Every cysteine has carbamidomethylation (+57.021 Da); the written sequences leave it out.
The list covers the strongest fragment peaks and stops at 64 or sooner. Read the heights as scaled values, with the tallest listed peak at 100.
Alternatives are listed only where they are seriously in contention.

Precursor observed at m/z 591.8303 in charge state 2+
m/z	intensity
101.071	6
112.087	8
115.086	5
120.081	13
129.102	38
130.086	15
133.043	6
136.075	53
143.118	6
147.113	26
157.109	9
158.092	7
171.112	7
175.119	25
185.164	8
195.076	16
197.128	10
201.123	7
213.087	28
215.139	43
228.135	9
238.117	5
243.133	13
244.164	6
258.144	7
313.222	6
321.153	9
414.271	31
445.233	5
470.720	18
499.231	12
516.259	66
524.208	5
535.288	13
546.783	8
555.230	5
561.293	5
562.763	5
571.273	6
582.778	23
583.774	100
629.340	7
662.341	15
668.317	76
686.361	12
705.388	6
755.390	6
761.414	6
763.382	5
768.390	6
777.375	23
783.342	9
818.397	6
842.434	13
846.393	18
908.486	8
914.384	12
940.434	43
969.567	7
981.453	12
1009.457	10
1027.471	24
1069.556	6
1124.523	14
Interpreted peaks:
mz,ion
147.113,y1
842.434,y6
1069.556,y9
535.288,y9^2+
171.112,b2
228.135,b3
761.414,b7
908.486,b8
129.102,y1-H2O
130.086,y1-NH3
258.144,y2-NH3
143.118,a2
101.071,Imm-Q
120.081,Imm-F
136.075,Imm-Y
ID: LGGIKEYFQK
Certainty: 99%
Mods: none
Molecular formula: C56H87N13O15
Calculated monoisotopic mass: 1181.6445 Da
Precursor error: +1.3 ppm
Matched intensity: 22%
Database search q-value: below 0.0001
Precursor neutral mass: 1181.646 Da
Probable second peptide in the scan: RLMDIGCYR, charge 2, m/z 592.29; its peaks: y1 175.119, b4 516.259, y4 555.230, b5 629.340, y5 668.317, b6 686.361, y6 783.342, b7 846.393, y7 914.384, b8 1009.457, y8 1027.471

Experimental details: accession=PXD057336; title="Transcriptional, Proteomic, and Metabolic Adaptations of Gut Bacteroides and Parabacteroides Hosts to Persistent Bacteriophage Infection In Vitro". Protease: trypsin. Mass spectrometer: Orbitrap Exploris 480. Fragmentation method: HCD.